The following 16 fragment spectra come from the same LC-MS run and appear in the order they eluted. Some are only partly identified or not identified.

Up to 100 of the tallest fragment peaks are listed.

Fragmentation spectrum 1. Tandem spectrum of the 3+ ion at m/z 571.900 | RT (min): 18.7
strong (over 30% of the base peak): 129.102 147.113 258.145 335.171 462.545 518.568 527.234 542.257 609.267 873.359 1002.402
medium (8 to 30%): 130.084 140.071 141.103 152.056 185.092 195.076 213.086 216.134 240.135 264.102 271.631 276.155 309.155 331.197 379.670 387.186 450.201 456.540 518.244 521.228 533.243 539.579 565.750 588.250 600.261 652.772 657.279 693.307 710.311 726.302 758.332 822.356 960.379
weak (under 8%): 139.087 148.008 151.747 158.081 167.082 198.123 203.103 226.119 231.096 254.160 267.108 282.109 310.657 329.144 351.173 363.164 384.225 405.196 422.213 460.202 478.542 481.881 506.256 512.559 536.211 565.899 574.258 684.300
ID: ETS(ph)VSKEDTDHEEK 0.85; ETSVS(ph)KEDTDHEEK 0.15
Positional isomers that this scan does not fully resolve.
Bond coverage: 11 of 13 | Protein: PC4 and SFRS1-interacting protein (PSIP1, O75475) | Organism: Homo sapiens | Neutral mass: 1712.678 Da | Order not shown by the fragments: E1-T2, S3-V4
Marked peaks (best match): 129.10: y1-H2O, 130.08: y1-NH3, 147.11: y1, 203.10: y3^2, 213.09: b2-H2O, 231.10: b2, 258.15: y2-H2O, 271.63: y4^2, 276.16: y2, 329.14: y5^2, 379.67: y6^2, 387.19: y3-H2O, 405.20: y3, 460.20: internal-SKED, 542.26: y4, 565.75: y9^2, 565.90: parent-H2O^3, 600.26: y10-H2O^2, 609.27: y10^2, 657.28: y5, 693.31: y12-H3PO4^2, 758.33: y6, 873.36: y7, 1002.40: y8

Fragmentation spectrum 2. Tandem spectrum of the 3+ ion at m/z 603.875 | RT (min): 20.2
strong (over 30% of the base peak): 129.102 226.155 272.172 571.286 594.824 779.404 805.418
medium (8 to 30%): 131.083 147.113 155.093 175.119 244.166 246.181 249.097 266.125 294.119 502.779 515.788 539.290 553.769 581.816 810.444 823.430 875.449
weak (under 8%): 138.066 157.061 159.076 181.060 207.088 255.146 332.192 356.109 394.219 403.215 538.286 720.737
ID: HS(ph)SPHQS(ph)EDEEDPR 0.55; HSS(ph)PHQS(ph)EDEEDPR 0.30; HS(ph)S(ph)PHQSEDEEDPR 0.05
Positional isomers that this scan does not fully resolve.
Protein: Glycogen [starch] synthase, muscle (GYS1, P13807) | Organism: Homo sapiens | Neutral mass: 1808.603 Da
Marked peaks (best match): 175.12: y1, 207.09: b2-H3PO4, 255.15: y2-NH3, 272.17: y2, 294.12: b3-H3PO4, 720.74: b12-H3PO4^2

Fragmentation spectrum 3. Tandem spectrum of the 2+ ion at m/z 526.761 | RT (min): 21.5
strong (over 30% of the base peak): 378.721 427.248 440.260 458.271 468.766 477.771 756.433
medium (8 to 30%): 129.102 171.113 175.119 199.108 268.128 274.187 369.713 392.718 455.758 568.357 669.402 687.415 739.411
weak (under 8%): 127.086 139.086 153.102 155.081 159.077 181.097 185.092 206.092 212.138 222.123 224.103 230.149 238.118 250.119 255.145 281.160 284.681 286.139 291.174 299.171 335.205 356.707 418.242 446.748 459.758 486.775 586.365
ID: TPST(ph)KPSVR 0.70; TPS(ph)TKPSVR 0.20; TPSTKPS(ph)VR 0.10
Positional isomers that this scan does not fully resolve.
Protein: Protein MTSS 1 (MTSS1, O43312) | Organism: Homo sapiens | Neutral mass: 1051.507 Da
Marked peaks (best match): 171.11: a2, 175.12: y1, 181.10: b2-H2O, 185.09: internal-PS, 199.11: b2, 268.13: b3-H2O, 274.19: y2, 284.68: y5-H2O^2, 286.14: b3, 335.21: y6-H3PO4^2, 378.72: y7-H3PO4^2, 427.25: y8-H3PO4^2, 440.26: y4-H2O, 458.27: y4, 477.77: parent-H3PO4^2, 568.36: y5-H2O, 586.37: y5, 669.40: y6-H3PO4, 756.43: y7-H3PO4

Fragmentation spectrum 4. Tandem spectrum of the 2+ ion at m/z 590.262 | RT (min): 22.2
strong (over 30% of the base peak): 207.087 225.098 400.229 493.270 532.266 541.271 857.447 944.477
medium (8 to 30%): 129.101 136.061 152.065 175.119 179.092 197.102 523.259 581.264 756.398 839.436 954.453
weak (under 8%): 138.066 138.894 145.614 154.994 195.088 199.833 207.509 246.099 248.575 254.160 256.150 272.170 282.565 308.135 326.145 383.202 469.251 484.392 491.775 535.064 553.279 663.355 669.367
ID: HSTSSLS(ph)PQR 0.95
Bond coverage: 4 of 9 | Protein: Histone-lysine N-methyltransferase 2A (KMT2A, Q03164) | Organism: Homo sapiens | Neutral mass: 1178.509 Da | Order not shown by the fragments: H1-S2, S4-S7, P8-Q9
Marked peaks: 175.12: y1, 197.10: a2, 207.09: b2-H2O, 225.10: b2, 308.14: b3-H2O, 326.15: b3, 383.20: y3-NH3, 400.23: y3, 469.25: y4-H3PO4, 541.27: parent-H3PO4^2, 581.26: parent-H2O^2, 669.37: y6-H3PO4, 756.40: y7-H3PO4, 857.45: y8-H3PO4, 944.48: y9-H3PO4

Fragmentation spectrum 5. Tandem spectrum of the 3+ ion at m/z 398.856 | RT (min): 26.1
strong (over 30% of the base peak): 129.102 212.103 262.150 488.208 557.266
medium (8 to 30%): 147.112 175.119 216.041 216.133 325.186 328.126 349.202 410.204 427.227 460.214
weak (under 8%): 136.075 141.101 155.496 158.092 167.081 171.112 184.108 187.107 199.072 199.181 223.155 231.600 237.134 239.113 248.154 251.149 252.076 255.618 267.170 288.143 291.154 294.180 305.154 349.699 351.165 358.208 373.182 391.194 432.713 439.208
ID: SKPNLPS(ph)ESR 0.99
Bond coverage: 6 of 9 | Protein: Serine/arginine-rich splicing factor 4 (SRSF4, Q08170) | Organism: Homo sapiens | Neutral mass: 1193.546 Da | Order not shown by the fragments: S1-K2, P3-N4, P6-S7
Marked peaks: 158.09: y1-NH3, 175.12: y1, 184.11: internal-PN-CO, 212.10: internal-PN, 216.13: b2, 262.15: y2, 325.19: internal-PNL, 328.13: y5^2, 373.18: y3-H2O, 391.19: y3, 410.20: b4-NH3, 427.23: b4, 460.21: y4-H3PO4, 557.27: y5-H3PO4

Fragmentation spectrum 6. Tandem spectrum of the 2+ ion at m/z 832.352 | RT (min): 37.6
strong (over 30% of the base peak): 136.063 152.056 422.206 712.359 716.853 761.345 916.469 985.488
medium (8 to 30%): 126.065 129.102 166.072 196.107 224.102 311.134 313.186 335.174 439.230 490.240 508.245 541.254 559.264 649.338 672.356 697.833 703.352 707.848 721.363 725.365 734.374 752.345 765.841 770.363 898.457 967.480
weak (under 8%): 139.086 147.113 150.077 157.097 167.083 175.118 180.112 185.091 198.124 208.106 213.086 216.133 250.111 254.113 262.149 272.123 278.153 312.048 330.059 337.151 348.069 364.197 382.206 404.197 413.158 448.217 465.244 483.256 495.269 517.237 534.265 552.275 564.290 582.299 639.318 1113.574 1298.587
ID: TS(ph)PSKS(ph)PFLHSGMK 0.60; T(ph)SPSKS(ph)PFLHSGMK 0.35
Positional isomers that this scan does not fully resolve.
Protein: AT-rich interactive domain-containing protein 1A (ARID1A, O14497) | Organism: Homo sapiens | Neutral mass: 1662.689 Da
Marked peaks (best match): 129.10: y1-H2O, 147.11: y1, 278.15: y2, 313.19: internal-PSK, 335.17: y3, 404.20: y4-H2O, 413.16: internal-HSGM, 422.21: y4, 483.26: b5-H3PO4, 495.27: internal-PFLH, 541.25: y5-H2O, 559.26: y5, 582.30: internal-PFLHS, 649.34: y12-H3PO4^2, 898.46: y8-H2O, 916.47: y8, 985.49: y9-H3PO4, 1298.59: y11

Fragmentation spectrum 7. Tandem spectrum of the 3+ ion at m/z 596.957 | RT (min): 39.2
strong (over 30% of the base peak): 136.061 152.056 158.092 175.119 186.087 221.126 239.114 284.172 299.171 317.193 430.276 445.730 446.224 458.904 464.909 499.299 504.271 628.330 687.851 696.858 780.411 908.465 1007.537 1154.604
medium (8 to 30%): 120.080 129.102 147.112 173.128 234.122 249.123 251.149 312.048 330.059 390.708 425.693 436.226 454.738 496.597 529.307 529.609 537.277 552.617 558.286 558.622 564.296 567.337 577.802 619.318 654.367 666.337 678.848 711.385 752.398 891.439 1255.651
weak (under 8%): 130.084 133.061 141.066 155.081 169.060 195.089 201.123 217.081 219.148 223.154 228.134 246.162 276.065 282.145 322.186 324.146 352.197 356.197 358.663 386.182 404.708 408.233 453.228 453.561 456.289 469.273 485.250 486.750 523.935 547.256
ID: NAIHTFVQS(ph)GSHLAAR 0.99
Bond coverage: 10 of 15 | Protein: Catalase (CAT, P04040) | Organism: Homo sapiens | Neutral mass: 1787.849 Da | Order not shown by the fragments: N1-A2, F6-S9
Marked peaks: 120.08: imm F, 158.09: a2, 169.06: b2-NH3, 175.12: y1, 186.09: b2, 221.13: internal-TF-CO, 223.15: internal-IH-CO, 228.13: internal-VQ, 239.11: internal-HT, 249.12: internal-TF, 251.15: internal-IH, 282.15: b3-NH3, 284.17: y5^2, 299.17: b3, 317.19: y3, 322.19: internal-AIH, 352.20: internal-IHT, 356.20: y7^2, 386.18: internal-HTF, 390.71: y8-H3PO4^2, 408.23: a4, 430.28: y4, 436.23: b4, 454.74: y9-H3PO4^2, 485.25: internal-HTFV, 504.27: y10-H3PO4^2, 537.28: b5, 564.30: parent-H3PO4^3, 567.34: y5, 577.80: y11-H3PO4^2, 628.33: y12-H3PO4^2, 654.37: y6, 666.34: b6-H2O, 687.85: b13-H3PO4^2, 696.86: y13-H3PO4^2, 711.39: y7, 780.41: y8-H3PO4, 908.47: y9-H3PO4, 1007.54: y10-H3PO4, 1154.60: y11-H3PO4, 1255.65: y12-H3PO4

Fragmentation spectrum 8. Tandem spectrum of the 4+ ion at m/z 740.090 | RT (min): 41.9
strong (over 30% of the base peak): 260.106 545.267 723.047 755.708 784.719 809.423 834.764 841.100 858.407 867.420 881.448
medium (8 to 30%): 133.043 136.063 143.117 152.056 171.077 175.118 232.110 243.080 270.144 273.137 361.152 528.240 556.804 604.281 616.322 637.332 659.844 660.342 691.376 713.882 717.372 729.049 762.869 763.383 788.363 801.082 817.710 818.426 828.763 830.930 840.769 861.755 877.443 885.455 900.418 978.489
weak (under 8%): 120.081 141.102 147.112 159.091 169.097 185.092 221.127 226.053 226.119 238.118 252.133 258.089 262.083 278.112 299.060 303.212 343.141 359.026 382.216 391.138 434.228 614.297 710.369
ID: VC(cam)TFS(ph)PQRVSPTTSPRPAS(ph)PVPGSER 0.60; VC(cam)TFSPQRVS(ph)PTTSPRPAS(ph)PVPGSER 0.25
Positional isomers that this scan does not fully resolve.
Protein: GAS2-like protein 1 (GAS2L1, Q99501) | Organism: Homo sapiens | Neutral mass: 2956.331 Da
Marked peaks (best match): 120.08: imm F, 133.04: imm C(cam), 175.12: y1, 232.11: a2, 260.11: b2, 273.14: y5^2, 343.14: b3-H2O, 361.15: b3, 382.22: internal-PQR, 528.24: y5-NH3, 545.27: y5, 659.84: y13-H3PO4^2, 660.34: y13-H3PO4^2 isotope, 710.37: y14-H3PO4^2, 809.42: y16-H3PO4^2, 858.41: y16^2, 881.45: y9-H3PO4, 978.49: y10-H3PO4

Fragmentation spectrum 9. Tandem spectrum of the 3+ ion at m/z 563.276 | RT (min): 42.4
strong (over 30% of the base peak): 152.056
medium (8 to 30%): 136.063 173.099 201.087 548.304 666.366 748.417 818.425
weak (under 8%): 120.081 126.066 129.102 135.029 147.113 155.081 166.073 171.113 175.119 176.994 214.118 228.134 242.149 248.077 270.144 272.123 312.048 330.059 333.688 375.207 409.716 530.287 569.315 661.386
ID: AEAAAVAGLST(ph)PGSLHR 0.80; AEAAAVAGLS(ph)TPGSLHR 0.05
Positional isomers that this scan does not fully resolve.
Protein: Arf-GAP with GTPase, ANK repeat and PH domain-containing protein 2 (AGAP2, Q99490) | Organism: Homo sapiens | Neutral mass: 1686.806 Da
Marked peaks (best match): 175.12: y1, 201.09: b2, 272.12: b3, 333.69: y6^2, 375.21: y7-H3PO4^2, 569.32: y5, 666.37: y6

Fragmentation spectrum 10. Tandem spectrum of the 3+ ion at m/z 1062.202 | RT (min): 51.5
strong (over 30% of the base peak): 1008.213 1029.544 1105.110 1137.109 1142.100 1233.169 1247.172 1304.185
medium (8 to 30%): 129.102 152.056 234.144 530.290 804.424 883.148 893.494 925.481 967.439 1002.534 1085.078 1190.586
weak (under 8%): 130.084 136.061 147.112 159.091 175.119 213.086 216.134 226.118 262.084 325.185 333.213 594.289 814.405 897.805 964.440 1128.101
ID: LFDQQLS(ph)PGLRPRPQVPGEANPINM(ox)VSK 0.90
Bond coverage: 7 of 27 | Protein: Phosphatidylinositol 3,4,5-trisphosphate 5-phosphatase 1 (INPP5D, Q92835) | Organism: Homo sapiens | Neutral mass: 3183.584 Da | Order not shown by the fragments: L1-S7, P8-R11, P12-N21, P22-I23, N24-M25
Marked peaks: 129.10: y1-H2O, 130.08: y1-NH3, 147.11: y1, 216.13: y2-H2O, 226.12: internal-PQ, 234.14: y2, 262.08: internal-NM(ox), 325.19: internal-PQV, 333.21: y3, 530.29: y5-CH4SO, 594.29: y5, 804.42: y7, 814.41: b7-H3PO4, 925.48: y17^2, 1029.54: parent-H3PO4^3, 1085.08: b20-H3PO4^2, 1105.11: y21-CH4SO^2, 1128.10: y21-H2O^2, 1137.11: y21^2, 1142.10: b21-H3PO4^2, 1247.17: b23-H3PO4^2, 1304.19: b24-H3PO4^2

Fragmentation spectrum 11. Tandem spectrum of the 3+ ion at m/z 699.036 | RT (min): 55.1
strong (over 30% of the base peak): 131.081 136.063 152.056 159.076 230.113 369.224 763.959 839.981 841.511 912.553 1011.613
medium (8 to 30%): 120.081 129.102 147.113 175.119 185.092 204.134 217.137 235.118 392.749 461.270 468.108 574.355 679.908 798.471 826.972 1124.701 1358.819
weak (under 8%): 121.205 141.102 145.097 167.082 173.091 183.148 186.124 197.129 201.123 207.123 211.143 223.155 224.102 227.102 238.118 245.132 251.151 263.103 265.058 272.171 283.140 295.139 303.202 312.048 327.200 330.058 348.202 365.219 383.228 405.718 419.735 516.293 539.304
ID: SAAATS(ph)PAPHLVAGPLLGTVGK 0.98
Bond coverage: 14 of 21 | Protein: Protein capicua homolog (CIC, Q96RK0) | Organism: Homo sapiens | Neutral mass: 2094.086 Da | Order not shown by the fragments: S1-A2, A4-S6, P7-A8, P9-H10, P15-L16, G18-T19
Marked peaks: 129.10: y1-H2O, 131.08: a2, 145.10: internal-AT-CO, 147.11: y1, 159.08: b2, 173.09: internal-AT, 183.15: internal-PL-CO, 186.12: y2-H2O, 201.12: internal-TV, 204.13: y2, 207.12: internal-PH-CO, 211.14: internal-PL, 223.16: internal-HL-CO, 230.11: b3, 235.12: internal-PH, 251.15: internal-HL, 265.06: internal-S(ph)P, 283.14: b4-H2O, 303.20: y3, 348.20: internal-PHL, 392.75: y8^2, 461.27: y5, 516.29: internal-PAPHL, 574.36: y6, 679.91: y14^2, 763.96: y16^2, 798.47: y17-H3PO4^2, 841.51: y9, 912.55: y10, 1011.61: y11, 1124.70: y12, 1358.82: y14

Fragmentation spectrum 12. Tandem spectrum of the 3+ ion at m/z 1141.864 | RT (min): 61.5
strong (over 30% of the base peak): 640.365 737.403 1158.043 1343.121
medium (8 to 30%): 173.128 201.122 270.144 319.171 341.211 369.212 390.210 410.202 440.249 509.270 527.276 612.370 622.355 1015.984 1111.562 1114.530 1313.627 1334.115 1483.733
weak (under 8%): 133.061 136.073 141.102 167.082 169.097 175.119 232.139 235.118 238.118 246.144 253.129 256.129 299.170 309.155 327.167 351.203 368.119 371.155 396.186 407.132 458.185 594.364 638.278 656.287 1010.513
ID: SIS(ph)VSALPASDSPTPSFSEGLSDTC(cam)IPLHASGR 0.50; SISVS(ph)ALPASDSPTPSFSEGLSDTC(cam)IPLHASGR 0.10; SISVSALPASDS(ph)PTPSFSEGLSDTC(cam)IPLHASGR 0.10; S(ph)ISVSALPASDSPTPSFSEGLSDTC(cam)IPLHASGR 0.05
Positional isomers that this scan does not fully resolve.
Neutral mass: 3422.570 Da
Marked peaks (best match): 141.10: internal-PA-CO, 169.10: internal-PA, 173.13: a2, 175.12: y1, 201.12: b2, 232.14: y2, 238.12: internal-PAS-H2O, 256.13: internal-PAS, 270.14: b3-H3PO4, 319.17: y3, 368.12: b3, 369.21: y7^2, 371.16: internal-PASD, 390.21: y4, 458.19: internal-PASDS, 527.28: y5, 737.40: y7, 1010.51: y9, 1015.98: y19^2, 1111.56: y10, 1313.63: y12, 1483.73: y14

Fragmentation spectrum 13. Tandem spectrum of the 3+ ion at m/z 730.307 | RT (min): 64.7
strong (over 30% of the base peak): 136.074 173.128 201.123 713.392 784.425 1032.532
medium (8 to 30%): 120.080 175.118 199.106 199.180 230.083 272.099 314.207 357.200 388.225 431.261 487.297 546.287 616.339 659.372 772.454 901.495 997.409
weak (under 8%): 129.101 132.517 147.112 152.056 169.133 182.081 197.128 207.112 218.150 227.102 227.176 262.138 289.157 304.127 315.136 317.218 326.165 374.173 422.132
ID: AYS(ph)FC(cam)GTVEYM(ox)APEVVNR 0.50; AYSFC(cam)GT(ph)VEYM(ox)APEVVNR 0.40; AYSFC(cam)GTVEY(ph)M(ox)APEVVNR 0.10
Positional isomers that this scan does not fully resolve.
Neutral mass: 2187.899 Da
Marked peaks (best match): 120.08: imm F, 136.07: imm Y, 173.13: internal-TV-CO, 175.12: y1, 199.11: internal-PE-CO, 201.12: internal-TV, 207.11: a2, 227.10: internal-PE, 289.16: y2, 304.13: b3-H3PO4, 357.20: y6^2, 388.23: y3, 487.30: y4, 616.34: y5, 713.39: y6, 784.43: y7, 997.41: b9-H3PO4

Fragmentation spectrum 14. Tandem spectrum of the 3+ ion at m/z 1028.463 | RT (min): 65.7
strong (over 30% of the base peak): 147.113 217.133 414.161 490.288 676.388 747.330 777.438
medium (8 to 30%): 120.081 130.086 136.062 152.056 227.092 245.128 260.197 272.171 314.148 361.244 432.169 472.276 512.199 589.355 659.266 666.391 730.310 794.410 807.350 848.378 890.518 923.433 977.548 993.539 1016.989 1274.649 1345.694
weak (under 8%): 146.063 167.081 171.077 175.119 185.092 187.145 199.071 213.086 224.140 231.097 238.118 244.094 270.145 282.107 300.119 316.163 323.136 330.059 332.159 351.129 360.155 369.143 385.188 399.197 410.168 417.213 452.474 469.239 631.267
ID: QSTDPFATSSTDPFSAANNS(ph)SITSVETLK 0.95
Bond coverage: 13 of 28 | Protein: Epidermal growth factor receptor substrate 15 (EPS15, P42566) | Organism: Homo sapiens | Neutral mass: 3082.367 Da | Order not shown by the fragments: Q1-D4, P5-A7, S9-D12, P13-S20
Marked peaks: 120.08: imm F, 130.09: y1-NH3, 147.11: y1, 185.09: internal-DP-CO, 199.07: b2-NH3, 213.09: internal-DP, 217.13: internal-PF-CO, 231.10: internal-ET, 245.13: internal-PF, 260.20: y2, 300.12: b3-NH3, 314.15: internal-PFS-H2O, 316.16: internal-PFA, 332.16: internal-PFS, 360.16: internal-DPF, 361.24: y3, 414.16: b4-H2O, 417.21: internal-PFAT, 432.17: b4, 472.28: y4-H2O, 490.29: y4, 512.20: b5-NH3, 589.36: y5, 659.27: b6-NH3, 676.39: y6, 730.31: b7-NH3, 747.33: b7, 777.44: y7, 848.38: b8, 890.52: y8, 923.43: y17^2, 977.55: y9, 1274.65: y12-H3PO4, 1345.69: y13-H3PO4

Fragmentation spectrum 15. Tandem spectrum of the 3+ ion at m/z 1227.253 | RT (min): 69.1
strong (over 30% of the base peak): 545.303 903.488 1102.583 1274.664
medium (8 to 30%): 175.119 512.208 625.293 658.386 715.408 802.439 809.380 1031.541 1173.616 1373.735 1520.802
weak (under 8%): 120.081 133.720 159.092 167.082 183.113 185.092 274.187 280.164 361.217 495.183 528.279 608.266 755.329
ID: LGC(cam)S(ph)PANGNSTVPSLPDNNALFVTAAQTSGLPSSVR 0.45; LGC(cam)SPANGNSTVPS(ph)LPDNNALFVTAAQTSGLPSSVR 0.25; LGC(cam)SPANGNST(ph)VPSLPDNNALFVTAAQTSGLPSSVR 0.10; LGC(cam)SPANGNS(ph)TVPSLPDNNALFVTAAQTSGLPSSVR 0.10
Positional isomers that this scan does not fully resolve.
Neutral mass: 3678.737 Da
Marked peaks (best match): 120.08: imm F, 167.08: internal-PS-H2O, 175.12: y1, 185.09: internal-PS, 274.19: y2, 361.22: y3, 512.21: internal-PDNNA, 528.28: y5-NH3, 545.30: y5, 625.29: internal-PDNNAL, 658.39: y6, 715.41: y7, 802.44: y8, 903.49: y9, 1031.54: y10, 1102.58: y11, 1173.62: y12, 1274.66: y13, 1373.74: y14, 1520.80: y15

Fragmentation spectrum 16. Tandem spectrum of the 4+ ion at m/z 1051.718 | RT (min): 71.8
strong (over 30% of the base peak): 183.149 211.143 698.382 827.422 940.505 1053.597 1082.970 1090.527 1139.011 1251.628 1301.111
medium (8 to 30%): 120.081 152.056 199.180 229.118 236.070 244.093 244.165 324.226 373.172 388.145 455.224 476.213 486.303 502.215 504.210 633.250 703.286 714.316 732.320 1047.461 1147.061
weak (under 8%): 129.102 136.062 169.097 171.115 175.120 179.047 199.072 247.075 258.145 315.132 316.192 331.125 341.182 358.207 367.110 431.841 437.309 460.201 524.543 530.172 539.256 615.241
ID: MDTGVEVSDIGSQDAPIILS(ph)DS(ph)EEEEMIILEPDKNPK 0.90
Bond coverage: 12 of 36 | Protein: Exosome complex component RRP45 (EXOSC9, Q06265) | Organism: Homo sapiens | Neutral mass: 4202.843 Da | Order not shown by the fragments: M1-D2, T3-V5, S8-I10, G11-I28, P32-D33, P36-K37
Marked peaks: 129.10: y1-H2O, 169.10: internal-AP, 183.15: internal-PI-CO, 211.14: internal-PI, 229.12: internal-VE, 244.09: internal-QD, 244.17: y2, 247.08: b2, 258.15: internal-TGV, 324.23: internal-PII, 331.13: internal-SQD, 341.18: y3-NH3, 358.21: y3, 373.17: internal-DTGV, 388.15: internal-GSQD, 437.31: internal-PIIL, 455.22: internal-PDKN, 476.21: a5, 486.30: y4, 504.21: b5, 615.24: b6-H2O, 633.25: b6, 698.38: y6, 714.32: b7-H2O, 732.32: b7, 827.42: y7, 940.51: y8, 1047.46: b10, 1053.60: y9, 1082.97: y18-H3PO4^2, 1301.11: y22-H3PO4^2

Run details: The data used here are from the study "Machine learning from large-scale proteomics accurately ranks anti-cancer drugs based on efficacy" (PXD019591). Source species: Homo sapiens. Sample conditions: material: cancer cell line. Protein cleavage by trypsin. Recorded on Q Exactive Plus.